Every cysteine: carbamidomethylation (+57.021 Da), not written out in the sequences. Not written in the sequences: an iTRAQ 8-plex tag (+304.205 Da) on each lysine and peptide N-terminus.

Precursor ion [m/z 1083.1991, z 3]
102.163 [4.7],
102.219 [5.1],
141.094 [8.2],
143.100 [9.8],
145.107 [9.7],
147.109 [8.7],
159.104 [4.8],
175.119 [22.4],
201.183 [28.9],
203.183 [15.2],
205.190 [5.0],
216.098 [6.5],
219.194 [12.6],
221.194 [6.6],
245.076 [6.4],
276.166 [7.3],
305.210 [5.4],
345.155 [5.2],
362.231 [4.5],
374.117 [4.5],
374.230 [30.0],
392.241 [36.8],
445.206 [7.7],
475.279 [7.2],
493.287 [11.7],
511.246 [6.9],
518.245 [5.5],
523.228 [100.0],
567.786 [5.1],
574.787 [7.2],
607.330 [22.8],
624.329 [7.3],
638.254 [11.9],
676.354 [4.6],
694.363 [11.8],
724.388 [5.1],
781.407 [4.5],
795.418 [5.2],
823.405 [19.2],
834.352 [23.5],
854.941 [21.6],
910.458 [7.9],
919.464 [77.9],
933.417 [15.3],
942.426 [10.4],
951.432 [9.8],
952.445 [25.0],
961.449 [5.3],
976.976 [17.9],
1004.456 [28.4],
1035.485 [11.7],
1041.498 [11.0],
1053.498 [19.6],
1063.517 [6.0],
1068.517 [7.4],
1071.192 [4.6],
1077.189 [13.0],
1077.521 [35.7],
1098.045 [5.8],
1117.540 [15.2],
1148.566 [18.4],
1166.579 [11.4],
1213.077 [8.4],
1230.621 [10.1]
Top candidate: STNSEETIEDEFNTVLLAVGRDSCTR
Reliability: good
Molecular formula: C127[13C]7H219N38[15N]O52S | Precursor mass error: +4.2 ppm | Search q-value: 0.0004
Peak identities:
y4	523.228
y16++	919.464
b1	392.241
precursor-NH3+++	1077.521
y9-NH3	1004.456
b6	952.445
y7-NH3	834.352
b3	607.330
y1	175.119
y15++	854.941
b7	1053.498
b5	823.405
y20++	1148.566
y17++	976.976
y8-NH3	933.417
y10-NH3	1117.540
precursor-H2O+++	1077.189
y5	638.254
b4	694.363
b7-H2O	1035.485
b2	493.287
b8	1166.579
y18++	1041.498
y11-NH3	1230.621
y21++	1213.077
y16-H2O++	910.458
y2	276.166
y11++	624.329
b2-H2O	475.279
y9++	511.246
TN internal	216.098
ED internal	245.076
y19++	1098.045
intact tag	305.210
a5	795.418
y13++	724.388
y10++	567.786
b4-H2O	676.354
y14++	781.407
EDE internal	374.117

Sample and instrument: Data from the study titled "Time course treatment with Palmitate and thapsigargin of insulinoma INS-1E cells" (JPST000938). Species of origin: Rattus rattus. Sample conditions: material: INS-1E insulinoma cells; strain: INS-1E. The digestion used trypsin. Data were collected with HCD fragmentation on LTQ Orbitrap Velos.